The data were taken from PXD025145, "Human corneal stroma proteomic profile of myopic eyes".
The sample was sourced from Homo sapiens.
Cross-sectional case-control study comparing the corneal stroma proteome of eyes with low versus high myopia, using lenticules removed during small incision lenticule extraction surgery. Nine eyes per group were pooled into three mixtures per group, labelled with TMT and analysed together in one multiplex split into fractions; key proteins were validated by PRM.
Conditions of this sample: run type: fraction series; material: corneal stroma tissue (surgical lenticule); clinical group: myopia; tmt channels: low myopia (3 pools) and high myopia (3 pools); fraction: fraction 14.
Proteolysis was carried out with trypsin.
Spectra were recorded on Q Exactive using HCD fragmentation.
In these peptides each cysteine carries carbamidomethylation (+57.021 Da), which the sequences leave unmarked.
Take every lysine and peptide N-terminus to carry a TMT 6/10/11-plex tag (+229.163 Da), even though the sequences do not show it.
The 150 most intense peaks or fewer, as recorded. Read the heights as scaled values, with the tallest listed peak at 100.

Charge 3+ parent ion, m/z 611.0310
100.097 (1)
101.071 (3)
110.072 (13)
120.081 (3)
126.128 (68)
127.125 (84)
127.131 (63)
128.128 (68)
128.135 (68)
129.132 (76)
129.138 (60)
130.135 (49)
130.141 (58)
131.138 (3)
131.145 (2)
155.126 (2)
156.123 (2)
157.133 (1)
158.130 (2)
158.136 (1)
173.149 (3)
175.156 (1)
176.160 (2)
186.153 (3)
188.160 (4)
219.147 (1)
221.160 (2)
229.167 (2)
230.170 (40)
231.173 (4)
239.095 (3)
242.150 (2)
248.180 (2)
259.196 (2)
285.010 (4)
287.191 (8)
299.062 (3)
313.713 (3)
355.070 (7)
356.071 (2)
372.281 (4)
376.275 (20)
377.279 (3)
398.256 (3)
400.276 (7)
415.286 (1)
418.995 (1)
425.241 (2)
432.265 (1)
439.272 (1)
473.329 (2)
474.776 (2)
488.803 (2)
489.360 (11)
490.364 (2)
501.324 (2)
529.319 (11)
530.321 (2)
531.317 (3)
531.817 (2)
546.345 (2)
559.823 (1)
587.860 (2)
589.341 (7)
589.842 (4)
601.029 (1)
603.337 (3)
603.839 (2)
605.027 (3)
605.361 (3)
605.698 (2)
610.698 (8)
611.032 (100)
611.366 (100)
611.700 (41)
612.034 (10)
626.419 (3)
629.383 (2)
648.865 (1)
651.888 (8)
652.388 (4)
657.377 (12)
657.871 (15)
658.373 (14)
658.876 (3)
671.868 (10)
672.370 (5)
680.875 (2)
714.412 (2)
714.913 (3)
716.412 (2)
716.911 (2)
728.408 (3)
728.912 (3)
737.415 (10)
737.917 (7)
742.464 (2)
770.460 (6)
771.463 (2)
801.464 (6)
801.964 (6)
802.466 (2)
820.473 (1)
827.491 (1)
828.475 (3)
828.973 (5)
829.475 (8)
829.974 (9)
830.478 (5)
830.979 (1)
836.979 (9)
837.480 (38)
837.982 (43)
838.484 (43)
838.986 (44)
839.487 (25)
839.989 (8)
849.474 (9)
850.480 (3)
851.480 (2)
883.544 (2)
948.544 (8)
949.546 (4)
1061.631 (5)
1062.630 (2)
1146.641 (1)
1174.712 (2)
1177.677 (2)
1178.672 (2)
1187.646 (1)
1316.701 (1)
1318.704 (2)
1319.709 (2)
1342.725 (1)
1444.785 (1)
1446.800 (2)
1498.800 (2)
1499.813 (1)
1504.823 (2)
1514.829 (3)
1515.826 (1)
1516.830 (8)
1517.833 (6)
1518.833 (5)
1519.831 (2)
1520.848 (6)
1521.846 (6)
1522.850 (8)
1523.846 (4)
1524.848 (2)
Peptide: no reliable match